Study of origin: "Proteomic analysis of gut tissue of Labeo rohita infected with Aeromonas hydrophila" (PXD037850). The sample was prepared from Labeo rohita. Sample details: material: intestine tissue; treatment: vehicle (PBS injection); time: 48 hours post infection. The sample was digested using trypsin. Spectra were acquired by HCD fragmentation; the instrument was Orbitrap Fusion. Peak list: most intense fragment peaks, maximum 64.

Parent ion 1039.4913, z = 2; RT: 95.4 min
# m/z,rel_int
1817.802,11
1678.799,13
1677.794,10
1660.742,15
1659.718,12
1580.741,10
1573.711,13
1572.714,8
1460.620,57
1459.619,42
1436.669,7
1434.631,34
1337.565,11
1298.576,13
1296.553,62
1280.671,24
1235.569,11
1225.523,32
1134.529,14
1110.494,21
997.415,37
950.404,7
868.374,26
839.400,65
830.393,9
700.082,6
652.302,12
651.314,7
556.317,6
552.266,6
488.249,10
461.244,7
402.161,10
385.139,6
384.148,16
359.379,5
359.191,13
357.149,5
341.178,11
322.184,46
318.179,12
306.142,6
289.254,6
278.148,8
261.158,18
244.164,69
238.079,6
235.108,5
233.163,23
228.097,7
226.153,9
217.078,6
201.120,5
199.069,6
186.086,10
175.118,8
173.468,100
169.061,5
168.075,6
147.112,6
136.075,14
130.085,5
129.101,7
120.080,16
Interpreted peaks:
mz,ion
175.118,y1
322.184,y2
652.302,y6
868.374,y8
997.415,y9
1110.494,y10
1225.523,y11
1296.553,y12
1459.619,y13
1572.714,y14
1817.802,y17
261.158,b2
318.179,b3
488.249,b5-H2O
233.163,a2
306.142,internal FGT
120.080,immonium F
136.075,immonium Y
1460.620,y13 iso1
1573.711,y14 iso1
Best hit: LFGTSLYADIESETGGDFR
How sure: almost certain
Chemical formula: C92H136N22O33; Backbone bonds with an ion: 12 of 18; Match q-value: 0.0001; From protein: Annexin (ROHU_024301, A0A498MM94); Protein positions: 399-417; Protein's organism: Labeo rohita; Measured neutral mass: 2076.968 Da; Order not fixed by the main ion series: L1-F2, T4-S5, S12-E13, T14-D17
Likely interfering peptide: QGSEPPTFTGWFQAWDPK (2+), giving y1 147.112, b2 186.086, y2 244.164, y3 359.191, b4 402.161, y9 1134.529, y10 1235.569, y13 1580.741, y14 1677.794